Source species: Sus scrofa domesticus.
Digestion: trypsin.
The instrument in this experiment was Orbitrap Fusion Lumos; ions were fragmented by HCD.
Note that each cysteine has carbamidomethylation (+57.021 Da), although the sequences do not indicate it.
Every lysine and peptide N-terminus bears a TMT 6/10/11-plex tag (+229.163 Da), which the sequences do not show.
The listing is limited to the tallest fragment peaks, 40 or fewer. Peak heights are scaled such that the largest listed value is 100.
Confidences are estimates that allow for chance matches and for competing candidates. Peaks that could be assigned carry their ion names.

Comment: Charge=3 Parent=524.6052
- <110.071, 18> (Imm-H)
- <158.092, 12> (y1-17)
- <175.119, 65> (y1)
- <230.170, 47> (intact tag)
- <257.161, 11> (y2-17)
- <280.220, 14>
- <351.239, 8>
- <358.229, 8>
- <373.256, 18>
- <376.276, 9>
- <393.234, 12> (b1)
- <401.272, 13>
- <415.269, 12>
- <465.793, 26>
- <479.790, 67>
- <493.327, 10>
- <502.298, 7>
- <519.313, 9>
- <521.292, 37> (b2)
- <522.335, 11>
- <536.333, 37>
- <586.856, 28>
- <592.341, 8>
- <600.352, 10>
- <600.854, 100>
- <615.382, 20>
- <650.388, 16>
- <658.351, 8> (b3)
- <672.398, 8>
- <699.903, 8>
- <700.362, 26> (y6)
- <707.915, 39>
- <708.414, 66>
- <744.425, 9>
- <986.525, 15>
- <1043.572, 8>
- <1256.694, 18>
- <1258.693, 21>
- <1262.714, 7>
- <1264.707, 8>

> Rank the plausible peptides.
YQHVDPEEAVR
Match probability: 0.99
Likely also present: KNQELEVVR, 3+, precursor 524.99. Ions: y3 (373.256) | y4 (502.298) | y5 (615.382) | y6 (744.425) | y8 (986.525)